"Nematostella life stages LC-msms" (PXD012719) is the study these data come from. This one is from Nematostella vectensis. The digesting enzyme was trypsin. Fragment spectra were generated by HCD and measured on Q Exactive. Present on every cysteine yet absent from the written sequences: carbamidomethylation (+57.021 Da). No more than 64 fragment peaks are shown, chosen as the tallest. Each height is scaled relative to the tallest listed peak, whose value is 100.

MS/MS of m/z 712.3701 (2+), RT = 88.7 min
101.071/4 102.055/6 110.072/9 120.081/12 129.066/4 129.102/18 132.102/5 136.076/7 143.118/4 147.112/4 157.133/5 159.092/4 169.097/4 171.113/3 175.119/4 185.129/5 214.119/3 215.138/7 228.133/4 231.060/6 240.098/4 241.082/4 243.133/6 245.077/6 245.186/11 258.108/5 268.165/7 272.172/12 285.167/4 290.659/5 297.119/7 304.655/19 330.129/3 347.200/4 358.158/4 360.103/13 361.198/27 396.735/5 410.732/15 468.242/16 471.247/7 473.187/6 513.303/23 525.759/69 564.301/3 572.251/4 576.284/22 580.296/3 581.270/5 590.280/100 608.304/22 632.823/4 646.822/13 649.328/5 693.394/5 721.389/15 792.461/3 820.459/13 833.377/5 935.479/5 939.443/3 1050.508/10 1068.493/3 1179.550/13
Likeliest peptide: RQWHLVDDELL
Match confidence: high, 99%
Mods: none
Formula: C64H98N18O19
Monoisotopic mass: 1422.7256 Da
Mass error: +0.1 ppm
Residues whose order the peaks leave open: R1-Q2
Annotated peaks: [(132.102, "y1"), (245.186, "y2"), (285.167, "b2"), (471.247, "b3"), (608.304, "b4"), (721.389, "b5"), (361.198, "b5++"), (820.459, "b6"), (410.732, "b6++"), (935.479, "b7"), (468.242, "b7++"), (1050.508, "b8"), (525.759, "b8++"), (1179.550, "b9"), (590.280, "b9++"), (646.822, "b10++"), (581.270, "b9-H2O++"), (693.394, "a5"), (792.461, "a6"), (215.138, "internal-EL-CO"), (231.060, "internal-DD"), (243.133, "internal-EL"), (245.077, "internal-DE"), (330.129, "internal-VDD"), (358.158, "internal-DEL"), (360.103, "internal-DDE"), (473.187, "internal-DDEL"), (101.071, "immonium Q"), (102.055, "immonium E"), (110.072, "immonium H"), (159.092, "immonium W")]